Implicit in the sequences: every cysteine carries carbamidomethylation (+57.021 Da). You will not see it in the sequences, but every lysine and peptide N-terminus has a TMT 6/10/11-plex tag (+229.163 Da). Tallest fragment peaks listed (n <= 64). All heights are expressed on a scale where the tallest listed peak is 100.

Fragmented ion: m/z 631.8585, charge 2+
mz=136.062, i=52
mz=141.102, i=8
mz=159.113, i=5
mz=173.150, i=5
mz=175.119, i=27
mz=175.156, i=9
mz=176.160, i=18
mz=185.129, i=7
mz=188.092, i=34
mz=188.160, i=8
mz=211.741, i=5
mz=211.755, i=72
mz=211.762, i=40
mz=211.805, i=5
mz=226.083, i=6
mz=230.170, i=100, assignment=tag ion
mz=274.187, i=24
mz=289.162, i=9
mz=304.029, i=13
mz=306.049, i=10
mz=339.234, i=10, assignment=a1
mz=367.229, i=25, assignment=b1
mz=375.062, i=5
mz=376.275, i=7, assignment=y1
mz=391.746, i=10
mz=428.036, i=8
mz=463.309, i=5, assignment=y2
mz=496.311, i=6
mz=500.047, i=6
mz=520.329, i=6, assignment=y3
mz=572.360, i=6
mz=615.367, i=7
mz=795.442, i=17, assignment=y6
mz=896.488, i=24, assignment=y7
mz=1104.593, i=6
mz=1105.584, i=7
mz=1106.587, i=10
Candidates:
1) HTSSTGSK, confident, 98%
PTMs: only the fixed ones
Molecular formula: C47[13C]8H93N13[15N]2O18
Calculated mass: 1261.7032 Da
Mass error: -0.6 ppm
Matched intensity: 31%
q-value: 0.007
Source protein: Calpastatin (Cast, P51125)
Residues: 147-154
Taxon: Mus musculus
Order taken from the database: S3-T5

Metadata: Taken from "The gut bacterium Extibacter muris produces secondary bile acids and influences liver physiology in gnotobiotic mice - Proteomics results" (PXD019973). The sample analysed here came from Mus musculus. Experimental condition: material: liver. Digestion enzyme: trypsin. The mass spectrometer was Q Exactive HF.